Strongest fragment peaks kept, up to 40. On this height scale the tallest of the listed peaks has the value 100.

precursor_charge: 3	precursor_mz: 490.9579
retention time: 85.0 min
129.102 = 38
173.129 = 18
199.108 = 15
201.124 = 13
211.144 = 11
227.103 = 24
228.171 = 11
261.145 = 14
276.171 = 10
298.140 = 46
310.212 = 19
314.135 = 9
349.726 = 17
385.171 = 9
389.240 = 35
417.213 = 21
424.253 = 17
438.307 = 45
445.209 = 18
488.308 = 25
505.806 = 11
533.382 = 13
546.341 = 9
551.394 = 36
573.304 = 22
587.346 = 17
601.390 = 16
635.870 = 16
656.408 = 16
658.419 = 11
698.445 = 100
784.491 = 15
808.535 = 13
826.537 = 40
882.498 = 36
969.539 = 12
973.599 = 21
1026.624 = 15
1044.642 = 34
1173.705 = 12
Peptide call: ISPEAFKPLVKLE, 99%
Backbone bonds with an ion: 10 of 12; Specificity: one end was not made by the enzyme; Residues the ladder does not order: I1-S2, L12-E13
Peak identities: 173.129 a2; 199.108 internal-PE-CO; 201.124 b2; 211.144 internal-PL; 227.103 internal-PE; 228.171 internal-VK; 261.145 y2; 276.171 internal-FK; 298.140 internal-PEA; 310.212 internal-PLV; 314.135 internal-SPE; 349.726 y6^2+; 385.171 internal-SPEA; 389.240 y3; 424.253 y11^3+; 438.307 internal-KPLV; 445.209 internal-PEAF; 488.308 y4; 551.394 internal-PLVKL; 573.304 internal-PEAFK; 587.346 y10^2+; 601.390 y5; 635.870 y11^2+; 698.445 y6; 808.535 y7-H2O; 826.537 y7; 973.599 y8; 1026.624 y9-H2O; 1044.642 y9; 1173.705 y10

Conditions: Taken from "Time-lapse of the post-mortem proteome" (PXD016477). The analysed material came from Mus musculus. Conditions of this sample: strain: CBB6F1; material: mandible (dentary); genotype: wild type; treatment: post-mortem at 21 °C; time: 24 h post-mortem. The protein sample was treated with trypsin for digestion. The spectra were recorded on Q Exactive.